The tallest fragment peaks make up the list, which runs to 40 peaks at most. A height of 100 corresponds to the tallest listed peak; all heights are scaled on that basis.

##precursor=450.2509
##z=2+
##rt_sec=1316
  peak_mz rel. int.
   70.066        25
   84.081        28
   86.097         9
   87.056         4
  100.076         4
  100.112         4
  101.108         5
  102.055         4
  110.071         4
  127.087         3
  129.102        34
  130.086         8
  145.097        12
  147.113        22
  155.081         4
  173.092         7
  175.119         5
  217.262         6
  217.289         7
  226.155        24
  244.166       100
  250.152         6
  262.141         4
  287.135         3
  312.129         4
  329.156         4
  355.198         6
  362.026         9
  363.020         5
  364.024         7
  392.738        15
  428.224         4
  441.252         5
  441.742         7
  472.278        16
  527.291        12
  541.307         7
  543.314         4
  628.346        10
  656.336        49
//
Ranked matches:
  ERAGLEPK: 0.95
Modified residues: none
Calculated monoisotopic mass: 898.4872 Da
Precursor error: +0.0 ppm
Explained intensity: 70%
Backbone bonds with an ion: 4 of 7
Assigned peaks: 244.166 (y2); 656.336 (b6); 129.102 (y1-H2O); 84.081 (imm K-NH3); 70.066 (imm P); 226.155 (y2-H2O); 147.113 (y1); 527.291 (b5); 628.346 (a6); 86.097 (imm L/I); 130.086 (y1-NH3); 441.742 (p-NH3++); 355.198 (y3-H2O); 101.108 (imm K); 543.314 (y5); 102.055 (a1)

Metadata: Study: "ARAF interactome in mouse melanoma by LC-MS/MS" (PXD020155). The analysed material came from Mus musculus. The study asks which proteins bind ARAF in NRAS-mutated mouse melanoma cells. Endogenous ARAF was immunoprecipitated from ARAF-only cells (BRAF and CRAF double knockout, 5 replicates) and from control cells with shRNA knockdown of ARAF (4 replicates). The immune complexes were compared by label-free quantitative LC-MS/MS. Conditions of this sample: strain: NRAS-mutated mouse melanoma cells; material: cultured melanoma cells; medium: HAM F-12 with 10% fetal bovine serum; extract: anti-ARAF immunoprecipitation, on-bead tryptic digest. Digestion was done with trypsin. Mass spectrometer: Q Exactive HF-X. Fragmentation method: HCD.